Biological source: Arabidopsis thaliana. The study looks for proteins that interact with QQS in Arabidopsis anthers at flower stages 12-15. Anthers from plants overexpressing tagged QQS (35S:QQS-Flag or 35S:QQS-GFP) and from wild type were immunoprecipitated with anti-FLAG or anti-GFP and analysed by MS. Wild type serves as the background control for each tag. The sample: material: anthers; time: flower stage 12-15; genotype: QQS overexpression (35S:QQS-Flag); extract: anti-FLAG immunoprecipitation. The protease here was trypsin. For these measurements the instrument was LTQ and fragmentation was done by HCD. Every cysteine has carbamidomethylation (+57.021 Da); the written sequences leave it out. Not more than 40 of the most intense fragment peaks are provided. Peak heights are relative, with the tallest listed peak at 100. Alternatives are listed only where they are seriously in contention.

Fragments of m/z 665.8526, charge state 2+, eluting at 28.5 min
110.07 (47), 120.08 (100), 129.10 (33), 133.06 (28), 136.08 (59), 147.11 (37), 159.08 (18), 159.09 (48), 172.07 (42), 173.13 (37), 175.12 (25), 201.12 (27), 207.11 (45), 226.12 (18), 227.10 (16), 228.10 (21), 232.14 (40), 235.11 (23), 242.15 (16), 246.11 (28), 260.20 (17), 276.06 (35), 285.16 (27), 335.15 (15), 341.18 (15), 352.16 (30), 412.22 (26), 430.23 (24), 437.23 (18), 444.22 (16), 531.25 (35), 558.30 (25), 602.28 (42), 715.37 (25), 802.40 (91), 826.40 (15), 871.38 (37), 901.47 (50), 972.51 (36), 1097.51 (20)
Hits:
1) TGSLAVSLASPDGR (confidence 99%)
Modifications: none
Calculated monoisotopic mass: 1329.6888 Da
Mass error: +1.4 ppm
Explained intensity: 34%
Bond coverage: 10 of 13
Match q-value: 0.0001
Interpreted peaks: b2 at 159.08; y1 at 175.12; b3-H2O at 228.10; y2 at 232.14; b3 at 246.11; b4-H2O at 341.18; b5-H2O at 412.22; b5 at 430.23; y4 at 444.22; y5 at 531.25; y7 at 715.37; y8 at 802.40; y9 at 901.47; y10 at 972.51